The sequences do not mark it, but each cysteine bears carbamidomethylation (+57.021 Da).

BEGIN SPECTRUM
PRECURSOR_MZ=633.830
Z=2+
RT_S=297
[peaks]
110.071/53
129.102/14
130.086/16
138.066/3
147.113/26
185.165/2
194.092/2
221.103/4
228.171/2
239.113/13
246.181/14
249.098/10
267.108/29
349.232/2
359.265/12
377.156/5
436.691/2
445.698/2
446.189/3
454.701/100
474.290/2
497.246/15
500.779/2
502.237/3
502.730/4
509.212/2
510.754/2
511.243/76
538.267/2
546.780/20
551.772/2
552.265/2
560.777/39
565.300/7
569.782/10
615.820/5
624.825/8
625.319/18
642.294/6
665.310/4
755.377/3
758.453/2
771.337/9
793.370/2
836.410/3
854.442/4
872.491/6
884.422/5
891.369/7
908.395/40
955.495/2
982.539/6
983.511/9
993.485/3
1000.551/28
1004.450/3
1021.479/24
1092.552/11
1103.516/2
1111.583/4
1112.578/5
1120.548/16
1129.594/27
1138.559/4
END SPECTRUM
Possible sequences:
  HEQNRQDLVK | 99%
Modifications: none
Species: Homo sapiens
Residues the ladder does not order: none
Assignments: 110.071: imm. H | 129.102: y1-H2O | 130.086: y1-NH3 | 147.113: y1 | 228.171: y2-H2O | 239.113: a2 | 246.181: y2 | 249.098: b2-H2O | 267.108: b2 | 359.265: y3 | 377.156: b3-H2O | 445.698: b7-H2O++ | 446.189: b7-NH3++ | 454.701: b7++ | 474.290: y4 | 500.779: y8++ | 502.237: b8-H2O++ | 502.730: b8-NH3++ | 509.212: b4 | 511.243: b8++ | 551.772: b9-H2O++ | 552.265: b9-NH3++ | 560.777: b9++ | 565.300: y9++ | 624.825: parent-H2O++ | 625.319: parent-NH3++ | 665.310: b5 | 758.453: y6 | 793.370: b6 | 872.491: y7 | 891.369: b7-NH3 | 908.395: b7 | 982.539: y8-H2O | 993.485: a8 | 1000.551: y8 | 1004.450: b8-NH3 | 1021.479: b8 | 1092.552: a9 | 1103.516: b9-NH3 | 1111.583: y9-H2O | 1112.578: y9-H2O iso1 | 1120.548: b9 | 1129.594: y9

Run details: The sample was prepared from Homo sapiens. The proteins underwent trypsin digestion. The spectra were recorded with HCD fragmentation.